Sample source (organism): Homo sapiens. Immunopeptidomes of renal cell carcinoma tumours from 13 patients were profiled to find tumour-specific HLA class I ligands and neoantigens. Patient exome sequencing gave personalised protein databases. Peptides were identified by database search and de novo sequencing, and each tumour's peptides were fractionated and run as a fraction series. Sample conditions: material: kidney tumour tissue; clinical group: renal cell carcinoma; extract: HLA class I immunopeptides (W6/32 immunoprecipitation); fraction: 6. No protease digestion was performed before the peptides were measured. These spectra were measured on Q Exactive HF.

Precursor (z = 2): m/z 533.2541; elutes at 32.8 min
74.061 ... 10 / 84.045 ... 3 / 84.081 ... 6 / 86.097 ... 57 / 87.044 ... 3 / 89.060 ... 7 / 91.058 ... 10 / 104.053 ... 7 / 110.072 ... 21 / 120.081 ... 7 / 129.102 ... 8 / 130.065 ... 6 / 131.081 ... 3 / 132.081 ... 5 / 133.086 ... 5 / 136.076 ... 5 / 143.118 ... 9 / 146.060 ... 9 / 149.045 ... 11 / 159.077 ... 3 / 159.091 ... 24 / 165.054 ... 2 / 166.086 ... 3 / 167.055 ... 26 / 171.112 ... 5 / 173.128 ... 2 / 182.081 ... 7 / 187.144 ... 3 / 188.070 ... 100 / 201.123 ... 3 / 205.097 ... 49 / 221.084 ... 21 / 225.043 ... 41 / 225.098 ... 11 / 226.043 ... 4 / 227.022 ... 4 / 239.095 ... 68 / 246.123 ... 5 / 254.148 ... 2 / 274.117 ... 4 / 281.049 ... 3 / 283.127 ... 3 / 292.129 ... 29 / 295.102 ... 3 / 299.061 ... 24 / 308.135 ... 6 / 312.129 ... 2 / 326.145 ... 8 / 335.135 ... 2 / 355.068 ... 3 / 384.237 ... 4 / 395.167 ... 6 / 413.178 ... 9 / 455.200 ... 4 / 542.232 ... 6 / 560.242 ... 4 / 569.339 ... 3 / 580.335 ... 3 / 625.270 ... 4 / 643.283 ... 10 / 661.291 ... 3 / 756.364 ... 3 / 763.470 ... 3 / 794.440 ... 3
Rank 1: TSHSFTLSW (0.99)
PTMs: none
Chemical formula: C49H68N12O15
Calculated mass: 1064.4927 Da
Intensity explained: 36%
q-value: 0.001
Order not fixed by the main ion series: T1-H3
Interpreted peaks:
m/z 74.061: a1
m/z 86.097: imm L/I
m/z 110.072: imm H
m/z 120.081: imm F
m/z 159.091: imm W
m/z 205.097: y1
m/z 274.117: y2-H2O
m/z 292.129: y2
m/z 308.135: b3-H2O
m/z 312.129: int(SHS)
m/z 326.145: b3
m/z 395.167: b4-H2O
m/z 413.178: b4
m/z 542.232: b5-H2O
m/z 560.242: b5
m/z 643.283: b6-H2O
m/z 661.291: b6
m/z 756.364: b7-H2O